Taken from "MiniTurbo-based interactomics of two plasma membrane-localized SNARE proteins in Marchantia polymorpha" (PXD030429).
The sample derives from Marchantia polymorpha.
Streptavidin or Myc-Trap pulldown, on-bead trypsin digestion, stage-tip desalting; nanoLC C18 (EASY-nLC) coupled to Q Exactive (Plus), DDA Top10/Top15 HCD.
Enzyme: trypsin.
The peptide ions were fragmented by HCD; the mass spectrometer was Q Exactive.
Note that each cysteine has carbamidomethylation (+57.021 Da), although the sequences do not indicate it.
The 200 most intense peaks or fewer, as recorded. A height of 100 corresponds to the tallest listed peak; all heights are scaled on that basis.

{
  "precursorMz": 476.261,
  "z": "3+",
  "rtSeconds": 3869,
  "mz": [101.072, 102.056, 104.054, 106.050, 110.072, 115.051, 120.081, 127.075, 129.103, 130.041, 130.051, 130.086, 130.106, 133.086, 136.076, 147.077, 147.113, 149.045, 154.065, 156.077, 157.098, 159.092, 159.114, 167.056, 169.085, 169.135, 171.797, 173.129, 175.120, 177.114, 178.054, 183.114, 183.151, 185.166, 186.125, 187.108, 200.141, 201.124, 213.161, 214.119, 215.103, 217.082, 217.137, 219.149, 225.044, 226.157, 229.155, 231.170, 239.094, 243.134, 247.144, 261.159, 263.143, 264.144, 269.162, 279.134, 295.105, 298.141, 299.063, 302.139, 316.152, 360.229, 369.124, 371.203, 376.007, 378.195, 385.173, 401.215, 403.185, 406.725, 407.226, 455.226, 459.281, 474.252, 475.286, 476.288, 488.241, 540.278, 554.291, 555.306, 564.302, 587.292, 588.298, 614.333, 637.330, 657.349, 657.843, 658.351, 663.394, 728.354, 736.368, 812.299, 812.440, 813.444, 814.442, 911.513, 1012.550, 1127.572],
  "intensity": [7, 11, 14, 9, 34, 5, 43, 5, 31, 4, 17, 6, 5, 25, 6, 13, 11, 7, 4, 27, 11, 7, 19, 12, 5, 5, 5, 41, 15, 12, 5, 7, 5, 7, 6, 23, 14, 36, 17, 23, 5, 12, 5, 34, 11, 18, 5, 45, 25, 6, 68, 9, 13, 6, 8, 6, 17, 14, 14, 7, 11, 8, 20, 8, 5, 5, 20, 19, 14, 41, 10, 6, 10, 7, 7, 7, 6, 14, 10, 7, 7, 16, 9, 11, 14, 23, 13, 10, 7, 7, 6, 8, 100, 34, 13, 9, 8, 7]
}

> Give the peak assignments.
102.056	imm. E
159.092	imm. W
173.129	a2
175.120	y1
183.114	b2-H2O
201.124	b2
298.141	int VDT-H2O
316.152	int VDT
401.215	y3
403.185	int SVDT
406.725	y6(2+)
407.226	y6(2+) M+1
564.302	y9(2+)
587.292	y4
588.298	y4 M+1
657.349	y11(2+)
812.440	y6
813.444	y6 M+1
814.442	y6 M+2
911.513	y7
1012.550	y8
1127.572	y9

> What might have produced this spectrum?
ISVDTVPKWPER (99%)